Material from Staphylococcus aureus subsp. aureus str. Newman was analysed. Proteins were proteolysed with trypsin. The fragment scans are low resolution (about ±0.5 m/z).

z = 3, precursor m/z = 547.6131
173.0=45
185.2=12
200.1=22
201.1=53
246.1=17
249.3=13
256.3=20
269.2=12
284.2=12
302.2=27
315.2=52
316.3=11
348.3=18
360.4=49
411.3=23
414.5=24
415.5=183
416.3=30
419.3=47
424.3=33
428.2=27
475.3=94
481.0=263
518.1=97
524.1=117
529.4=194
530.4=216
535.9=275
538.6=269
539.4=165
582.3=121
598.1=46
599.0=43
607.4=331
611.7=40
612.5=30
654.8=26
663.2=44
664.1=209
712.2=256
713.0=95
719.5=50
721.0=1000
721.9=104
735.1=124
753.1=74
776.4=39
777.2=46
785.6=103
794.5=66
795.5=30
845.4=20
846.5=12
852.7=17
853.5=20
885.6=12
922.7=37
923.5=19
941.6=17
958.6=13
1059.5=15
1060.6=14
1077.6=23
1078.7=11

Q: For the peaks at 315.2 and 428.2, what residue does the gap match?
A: It works out to 113.0, which fits leucine or isoleucine (L/I) (residue mass 113.1).

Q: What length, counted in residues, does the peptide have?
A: Peptide length = 13 residues.

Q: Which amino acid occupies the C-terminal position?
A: Lysine, written K.

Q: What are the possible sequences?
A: AENIK[+8.0142]TEQHYYTK[+8.0142] (confidence 99%)

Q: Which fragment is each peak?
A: b2 = 201.1 | b3 = 315.2 | y5^2 = 360.4 | b4-NH3 = 411.3 | y3 = 419.3 | y6^2 = 424.3 | b4 = 428.2 | y11^3 = 481.0 | y12^3 = 524.1 | b9^2 or y8-H2O^2 = 530.4 | y4 = 582.3 | y9^2 = 607.4 | y10^2 = 664.1 | y5 = 719.5 | y11^2 = 721.0 | b12-H2O^2 = 735.1 | y12^2 = 785.6 | b7 = 794.5 | b7 M+1 = 795.5 | b8 = 922.7 | b8 M+1 = 923.5 | y8 = 1077.6 | y8 M+1 = 1078.7

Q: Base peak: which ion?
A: It is y11^2 at m/z 721.0: the last 11 residues (NIKTEQHYYTK), charge 2+.

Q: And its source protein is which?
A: Uncharacterized protein (NWMN_0996, A0A0H3K815), residues 2 to 14.

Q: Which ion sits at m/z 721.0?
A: For m/z 721.0, the assignment is y11^2: the last 11 residues (NIKTEQHYYTK), charge 2+.